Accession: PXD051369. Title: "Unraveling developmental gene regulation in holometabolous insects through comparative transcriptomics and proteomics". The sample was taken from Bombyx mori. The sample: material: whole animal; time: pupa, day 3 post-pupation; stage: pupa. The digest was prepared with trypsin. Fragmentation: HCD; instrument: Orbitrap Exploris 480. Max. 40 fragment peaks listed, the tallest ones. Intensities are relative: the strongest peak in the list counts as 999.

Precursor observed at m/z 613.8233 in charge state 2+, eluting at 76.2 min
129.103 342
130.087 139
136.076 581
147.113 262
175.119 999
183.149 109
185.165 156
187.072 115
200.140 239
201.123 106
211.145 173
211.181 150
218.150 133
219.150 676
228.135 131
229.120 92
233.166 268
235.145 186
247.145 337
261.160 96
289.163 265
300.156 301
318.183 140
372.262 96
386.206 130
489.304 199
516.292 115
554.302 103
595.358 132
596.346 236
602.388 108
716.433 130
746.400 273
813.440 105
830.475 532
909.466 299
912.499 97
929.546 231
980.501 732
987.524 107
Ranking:
1. FVAYMVQVNR (99%)
Modified residues: none | Theoretical neutral mass: 1225.6278 Da | Error: +3.5 ppm | Share of listed intensity explained: 50% | From protein: PX domain-containing protein (A0A8R1WKL5) | Position in protein: 21-30 | Protein's organism: Bombyx mori | Precursor neutral mass: 1225.632 Da | Order not fixed by the main ion series: F1-V2, M5-V6, Q7-V8
Annotation: 175.119 (y(1)) | 980.501 (y(8)) | 219.150 (a(2)) | 136.076 (Y immonium) | 247.145 (b(2)) | 909.466 (y(7)) | 746.400 (y(6)) | 289.163 (y(2)) | 200.140 (internal-VQ-CO) | 318.183 (b(3)) | 228.135 (internal-VQ) | 516.292 (y(4))